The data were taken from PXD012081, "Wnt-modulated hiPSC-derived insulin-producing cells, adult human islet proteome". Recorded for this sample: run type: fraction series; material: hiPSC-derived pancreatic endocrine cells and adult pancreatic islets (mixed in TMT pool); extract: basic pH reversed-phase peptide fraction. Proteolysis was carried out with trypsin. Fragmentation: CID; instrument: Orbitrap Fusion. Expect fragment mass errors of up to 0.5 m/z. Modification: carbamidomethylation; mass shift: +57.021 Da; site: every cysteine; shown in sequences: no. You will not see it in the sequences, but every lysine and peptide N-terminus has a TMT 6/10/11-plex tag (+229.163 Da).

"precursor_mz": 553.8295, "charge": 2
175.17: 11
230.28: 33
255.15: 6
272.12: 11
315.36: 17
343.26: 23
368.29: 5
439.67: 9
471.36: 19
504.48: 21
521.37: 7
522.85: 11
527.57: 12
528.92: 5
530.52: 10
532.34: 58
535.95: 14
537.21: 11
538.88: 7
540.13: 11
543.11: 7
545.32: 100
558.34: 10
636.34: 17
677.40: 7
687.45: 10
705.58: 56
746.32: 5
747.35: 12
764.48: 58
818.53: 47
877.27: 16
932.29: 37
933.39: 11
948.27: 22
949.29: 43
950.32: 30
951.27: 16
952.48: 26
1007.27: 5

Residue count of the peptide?
The peptide is 7 residues long.

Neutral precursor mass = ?
Neutral mass: 1105.644 Da; formula: (m/z − 1.00728) × 2.

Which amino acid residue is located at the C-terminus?
It is arginine (R).

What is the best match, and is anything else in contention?
* IQSFINR 99%

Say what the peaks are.
- y(1), 175.17
- y(2)-NH3, 272.12
- a(1), 315.36
- b(1), 343.26
- b(2), 471.36
- a(3), 530.52
- y(4)-NH3, 532.34
- parent-H2O++, 545.32
- b(3), 558.34
- y(5), 636.34
- a(4), 677.40
- b(4)-H2O, 687.45
- b(4), 705.58
- y(6)-H2O, 746.32
- y(6)-NH3, 747.35
- y(6), 764.48
- b(5), 818.53